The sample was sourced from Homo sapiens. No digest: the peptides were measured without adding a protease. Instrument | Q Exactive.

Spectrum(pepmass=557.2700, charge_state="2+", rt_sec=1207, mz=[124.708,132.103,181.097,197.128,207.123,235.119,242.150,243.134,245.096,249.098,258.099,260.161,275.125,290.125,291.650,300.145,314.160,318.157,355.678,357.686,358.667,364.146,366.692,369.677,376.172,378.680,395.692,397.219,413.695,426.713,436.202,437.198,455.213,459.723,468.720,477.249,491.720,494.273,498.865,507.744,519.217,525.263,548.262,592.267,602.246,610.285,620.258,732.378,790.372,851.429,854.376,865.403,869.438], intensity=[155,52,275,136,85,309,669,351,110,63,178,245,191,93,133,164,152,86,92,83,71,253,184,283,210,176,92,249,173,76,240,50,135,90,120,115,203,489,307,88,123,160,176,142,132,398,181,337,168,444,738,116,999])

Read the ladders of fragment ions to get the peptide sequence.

Precursor: m/z 557.2700; charge: 2+; neutral mass: 1112.525 Da.

The y ladder begins at 19.018 (water plus a proton) and is read from the C-terminus:
y1 132.103: +113.085 = L/I
y2 260.161: +128.058 = Q
y3 397.219: +137.058 = H
y4 494.273: +97.054 = P
y6 732.378: +238.105 = perhaps H + T (order unknown)
y7 869.438: +137.060 = H
MH+ minus the last y ion: 244.09 = perhaps M(+15.99) + P (order unknown)

b series read N-terminus first; origin at a proton (1.007):
b2 245.096: +244.089 = perhaps D + E, or M(+15.99) + P (order unknown)
b4 519.217: +274.121 = possibly H + H
b5 620.258: +101.041 = T
b7 854.376: +234.118 = perhaps A + Y, or F + S, or H + P (order unknown)
Step from the final b ion to the whole peptide (MH+ - H2O): 241.15 = perhaps L/I + Q (order unknown)

b 519.217 plus y 732.378 differs from the neutral mass plus two protons by 137.06 = H

These singly charged ions give only part of the sequence: [244.089 Da]HHTPHQL. L is written for L/I.

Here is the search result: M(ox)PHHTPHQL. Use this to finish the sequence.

M(ox)P weighs 244.088, for the gap of 244.089.
Peptide mass: 1112.519 Da (calculated).

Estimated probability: 99%
Ion assignments: [(132.103, "y1"), (181.097, "b2-CH4SO"), (207.123, "int(PH-CO)"), (235.119, "int(PH)"), (242.150, "y2-H2O"), (243.134, "y2-NH3"), (245.096, "b2"), (260.161, "y2"), (275.125, "int(HH)"), (318.157, "b3-CH4SO"), (357.686, "y6-H2O^2+"), (364.146, "b3-H2O"), (366.692, "y6^2+"), (376.172, "int(HHT)"), (397.219, "y3"), (426.713, "y7-NH3^2+"), (455.213, "b4-CH4SO"), (477.249, "y4-NH3"), (491.720, "b8^2+"), (494.273, "y4"), (519.217, "b4"), (548.262, "p-H2O^2+"), (592.267, "a5"), (602.246, "b5-H2O"), (620.258, "b5"), (732.378, "y6"), (790.372, "b7-CH4SO"), (851.429, "y7-H2O"), (854.376, "b7"), (869.438, "y7")]